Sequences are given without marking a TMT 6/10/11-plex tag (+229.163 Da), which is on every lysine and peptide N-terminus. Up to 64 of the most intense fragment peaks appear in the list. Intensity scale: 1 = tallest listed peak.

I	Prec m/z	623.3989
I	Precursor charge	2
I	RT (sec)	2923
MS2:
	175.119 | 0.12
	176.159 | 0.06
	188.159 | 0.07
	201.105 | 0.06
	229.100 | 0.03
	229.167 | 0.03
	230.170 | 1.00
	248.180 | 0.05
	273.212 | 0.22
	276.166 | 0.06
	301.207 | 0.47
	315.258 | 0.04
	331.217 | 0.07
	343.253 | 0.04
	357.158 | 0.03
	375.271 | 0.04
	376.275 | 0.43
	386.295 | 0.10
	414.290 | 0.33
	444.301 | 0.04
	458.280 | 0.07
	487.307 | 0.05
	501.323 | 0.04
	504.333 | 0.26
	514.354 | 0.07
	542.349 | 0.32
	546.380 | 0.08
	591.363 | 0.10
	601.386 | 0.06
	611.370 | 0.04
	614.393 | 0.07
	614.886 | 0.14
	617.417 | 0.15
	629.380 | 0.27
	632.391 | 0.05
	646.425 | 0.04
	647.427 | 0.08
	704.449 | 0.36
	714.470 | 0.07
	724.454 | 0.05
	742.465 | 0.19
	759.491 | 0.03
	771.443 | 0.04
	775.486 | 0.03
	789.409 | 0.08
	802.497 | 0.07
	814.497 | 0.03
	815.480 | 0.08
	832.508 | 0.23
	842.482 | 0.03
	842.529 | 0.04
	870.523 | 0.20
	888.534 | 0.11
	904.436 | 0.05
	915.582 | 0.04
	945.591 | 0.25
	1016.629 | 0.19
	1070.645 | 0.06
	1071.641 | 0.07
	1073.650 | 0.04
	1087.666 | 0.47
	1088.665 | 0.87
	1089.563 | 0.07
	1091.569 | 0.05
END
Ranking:
* ALQSLQK - 0.99
Calculated mass: 1244.7858 Da; Mass error: -2.1 ppm; Share of listed intensity explained: 61%; Protein match: LD34147p (Dmel\CG5080, Q7K3E2); Neutral mass: 1244.783 Da
Assignments:
230.170 tag ion
273.212 a1
301.207 b1
376.275 y1
386.295 a2
414.290 b2
487.307 y2-NH3
504.333 y2
514.354 a3
542.349 b3
601.386 a4
611.370 b4-H2O
614.393 precursor-H2O++
614.886 precursor-NH3++
617.417 y3
629.380 b4
704.449 y4
714.470 a5
724.454 b5-H2O
742.465 b5
814.497 y5-H2O
815.480 y5-NH3
832.508 y5
842.529 a6
870.523 b6
945.591 y6

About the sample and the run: Source organism: Drosophila melanogaster. The sample: run type: fraction series; strain: w1118; material: thorax (skeletal muscle), male; mixed conditions: age 1 week and 8 weeks; fraction: 4. Proteins were subjected to digestion with trypsin. Acquired on Orbitrap Fusion with HCD.